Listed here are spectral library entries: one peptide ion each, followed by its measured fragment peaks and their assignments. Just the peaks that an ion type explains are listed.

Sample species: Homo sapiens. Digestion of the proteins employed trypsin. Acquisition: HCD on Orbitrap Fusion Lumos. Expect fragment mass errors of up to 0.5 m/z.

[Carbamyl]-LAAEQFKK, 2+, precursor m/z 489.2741
120.10	74	F immonium
129.11	618	a1+
147.14	200	y1+
157.12	645	b1+
228.16	275	b2+
275.27	89	y2+
299.18	93	b3+
375.76	167	y6++
411.29	284	y7++
422.32	107	y3+
428.24	58	b4+
533.32	67	y4-NH3+
550.39	140	y4+
661.37	63	y5-H2O+
679.41	291	y5+
680.43	71	y5+ 13C
732.40	45	y6-H2O+
750.47	845	y6+
751.42	206	y6+ 13C
821.47	999	y7+
822.40	285	y7+ 13C
831.47	69	b7+
Confidence in the match: 85%